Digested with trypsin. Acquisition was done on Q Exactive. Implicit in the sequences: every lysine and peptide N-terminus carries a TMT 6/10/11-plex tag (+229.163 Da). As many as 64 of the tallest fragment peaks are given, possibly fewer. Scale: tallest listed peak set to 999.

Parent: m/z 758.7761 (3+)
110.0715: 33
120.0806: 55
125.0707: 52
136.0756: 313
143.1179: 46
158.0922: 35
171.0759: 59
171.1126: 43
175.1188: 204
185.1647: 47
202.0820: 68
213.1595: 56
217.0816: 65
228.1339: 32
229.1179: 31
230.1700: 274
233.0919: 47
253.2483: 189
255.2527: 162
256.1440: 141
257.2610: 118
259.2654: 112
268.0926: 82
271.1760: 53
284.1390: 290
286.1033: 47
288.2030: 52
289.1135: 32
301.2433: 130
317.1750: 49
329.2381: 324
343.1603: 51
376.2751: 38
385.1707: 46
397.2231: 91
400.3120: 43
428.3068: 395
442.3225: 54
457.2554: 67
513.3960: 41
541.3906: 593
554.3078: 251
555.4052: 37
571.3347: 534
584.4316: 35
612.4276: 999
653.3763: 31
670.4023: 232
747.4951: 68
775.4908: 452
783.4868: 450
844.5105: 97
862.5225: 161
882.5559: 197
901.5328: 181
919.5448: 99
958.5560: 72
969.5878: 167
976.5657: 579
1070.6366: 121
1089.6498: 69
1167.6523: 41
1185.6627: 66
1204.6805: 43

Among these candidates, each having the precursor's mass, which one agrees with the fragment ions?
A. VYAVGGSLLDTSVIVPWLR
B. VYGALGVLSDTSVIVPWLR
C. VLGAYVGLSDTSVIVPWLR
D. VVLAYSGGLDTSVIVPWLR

D
In terms of matched b and y ions, the counts are 13 for A, 12 for B, 13 for C and 19 for D.

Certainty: secure
Fragment annotation:
m/z 612.4276: b4
m/z 541.3906: b3
m/z 976.5657: b8
m/z 571.3347: y4
m/z 775.4908: b5
m/z 783.4868: y6
m/z 428.3068: b2
m/z 329.2381: b1
m/z 136.0756: Imm-Y
m/z 284.1390: int(PW)
m/z 230.1700: whole tag
m/z 554.3078: y4-NH3
m/z 670.4023: y5
m/z 175.1188: y1
m/z 882.5559: y7
m/z 901.5328: b7-H2O
m/z 969.5878: y8
m/z 862.5225: b6
m/z 256.1440: int(PW-CO)
m/z 301.2433: a1
m/z 1070.6366: y9
m/z 919.5448: b7
m/z 844.5105: b6-H2O
m/z 397.2231: int(PWL)
m/z 958.5560: b8-H2O
m/z 1089.6498: b9
m/z 202.0820: int(SGG)
m/z 747.4951: a5
m/z 457.2554: y3-NH3
m/z 1185.6627: y10
m/z 217.0816: int(DT)
m/z 213.1595: int(VL)
m/z 271.1760: y2-NH3
m/z 288.2030: y2
m/z 343.1603: int(GGLD)
m/z 185.1647: int(VL-CO)
m/z 143.1179: int(GL-CO)
m/z 1204.6805: b10
m/z 400.3120: a2
m/z 171.1126: int(GL)
m/z 513.3960: a3
m/z 1167.6523: y10-H2O
m/z 158.0922: y1-NH3
m/z 584.4316: a4
m/z 228.1339: int(GGL)
m/z 653.3763: y5-NH3
m/z 229.1179: int(LD)